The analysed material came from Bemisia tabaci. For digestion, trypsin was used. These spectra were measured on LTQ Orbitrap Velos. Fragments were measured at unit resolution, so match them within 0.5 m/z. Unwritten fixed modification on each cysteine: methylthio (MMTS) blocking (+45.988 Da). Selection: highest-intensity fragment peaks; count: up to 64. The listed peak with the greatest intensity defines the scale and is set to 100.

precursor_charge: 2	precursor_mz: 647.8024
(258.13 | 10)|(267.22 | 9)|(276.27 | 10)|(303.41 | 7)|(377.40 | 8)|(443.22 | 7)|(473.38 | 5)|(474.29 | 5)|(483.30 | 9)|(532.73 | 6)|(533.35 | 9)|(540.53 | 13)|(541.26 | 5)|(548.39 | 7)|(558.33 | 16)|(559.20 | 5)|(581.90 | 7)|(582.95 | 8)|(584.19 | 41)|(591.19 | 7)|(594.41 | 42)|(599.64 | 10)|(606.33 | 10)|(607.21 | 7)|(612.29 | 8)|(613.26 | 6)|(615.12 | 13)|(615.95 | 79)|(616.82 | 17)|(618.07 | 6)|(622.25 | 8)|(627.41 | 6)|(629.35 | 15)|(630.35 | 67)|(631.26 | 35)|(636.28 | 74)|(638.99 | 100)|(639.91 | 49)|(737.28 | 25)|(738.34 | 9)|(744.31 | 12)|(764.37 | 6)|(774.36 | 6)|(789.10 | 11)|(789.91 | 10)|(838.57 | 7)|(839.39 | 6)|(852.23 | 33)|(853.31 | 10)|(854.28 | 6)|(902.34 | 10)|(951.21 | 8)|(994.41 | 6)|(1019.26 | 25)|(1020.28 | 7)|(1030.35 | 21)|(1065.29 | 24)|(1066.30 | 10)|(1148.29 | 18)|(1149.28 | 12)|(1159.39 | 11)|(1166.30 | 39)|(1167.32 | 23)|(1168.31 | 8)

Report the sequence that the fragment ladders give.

A neutral mass of 1293.590 Da follows from the precursor at m/z 647.8024 with charge 2+.

y series from the C-terminal end, starting value H2O + H+ (19.018):
y? 606.33: +587.31 = a gap, left open
y? 737.28: +130.95 = M
y? 852.23: +114.95 = D
y? 951.21: +98.98 = V
y? 1065.29: +114.08 = N
y? 1166.30: +101.01 = T
From the last y ion to the whole peptide (MH+): 128.30 = K/Q

We read the b series from the N-terminus, starting from a proton (1.007):
b? 443.22: +442.21 = a gap, left open
b? 558.33: +115.11 = D
b? 1019.26: +460.93 = a gap, left open
b? 1148.29: +129.03 = E
MH+ - H2O - last b ion: 128.30 = K/Q

Between the cleavages of b 1019.26 and y 606.33, by the precursor mass: 329.99 = a gap, left open

Sequence with mass gaps: (K/Q)TNVDM{329.99}E(K/Q).

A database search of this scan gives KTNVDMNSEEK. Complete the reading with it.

NSE weighs 330.118, for the gap of 329.99.
Whole peptide: calculated 1293.587 Da, measured 1293.590.

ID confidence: 0.99
Ion assignments:
- y5, 606.33
- y5²⁺, 303.41
- y6, 737.28
- y7, 852.23
- y8, 951.21
- y9, 1065.29
- y9²⁺, 533.35
- y10, 1166.30
- y10²⁺, 584.19
- b4, 443.22
- b5, 558.33
- b9, 1019.26
- b10, 1148.29
- b5-NH3, 541.26
- precursor-H2O²⁺, 638.99
- b5 M+1, 559.20
- y6 M+1, 738.34
- y7 M+1, 853.31
- b9 M+1, 1020.28
- y9 M+1, 1066.30
- b10 M+1, 1149.28
- y10 M+1, 1167.32